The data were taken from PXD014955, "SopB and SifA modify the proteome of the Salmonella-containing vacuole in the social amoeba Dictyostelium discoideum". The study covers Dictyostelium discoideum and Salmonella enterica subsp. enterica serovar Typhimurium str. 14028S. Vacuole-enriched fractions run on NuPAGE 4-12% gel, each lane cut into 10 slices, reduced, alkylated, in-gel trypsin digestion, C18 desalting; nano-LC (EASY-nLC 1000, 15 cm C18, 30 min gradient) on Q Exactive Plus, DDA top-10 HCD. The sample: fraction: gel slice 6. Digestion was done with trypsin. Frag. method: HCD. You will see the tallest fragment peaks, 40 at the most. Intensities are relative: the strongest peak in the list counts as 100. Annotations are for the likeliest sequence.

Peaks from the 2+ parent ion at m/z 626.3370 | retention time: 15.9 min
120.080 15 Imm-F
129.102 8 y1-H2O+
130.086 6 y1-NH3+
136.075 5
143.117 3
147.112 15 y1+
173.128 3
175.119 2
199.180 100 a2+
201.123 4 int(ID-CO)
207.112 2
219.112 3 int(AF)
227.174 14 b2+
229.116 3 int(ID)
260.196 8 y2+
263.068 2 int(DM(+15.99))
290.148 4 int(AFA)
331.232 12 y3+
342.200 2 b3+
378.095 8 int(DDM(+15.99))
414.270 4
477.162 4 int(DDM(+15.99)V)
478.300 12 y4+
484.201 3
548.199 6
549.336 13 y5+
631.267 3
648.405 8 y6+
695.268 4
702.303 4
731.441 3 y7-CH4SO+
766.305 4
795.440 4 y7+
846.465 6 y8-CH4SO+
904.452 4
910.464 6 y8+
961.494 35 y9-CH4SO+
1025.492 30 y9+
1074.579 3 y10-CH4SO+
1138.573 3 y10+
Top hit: LIDDM(+15.99)VAFALK (confidence 0.99)
PTMs: oxidation on M5; Calculated mass: 1250.6581 Da; Share of listed intensity explained: 87%; Cleavages seen: 10 of 10; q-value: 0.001; From protein: Isocitrate dehydrogenase [NADP], mitochondrial (idhM, Q75JR2); Species: Dictyostelium discoideum; Neutral mass: 1250.659 Da; Order taken from the database: none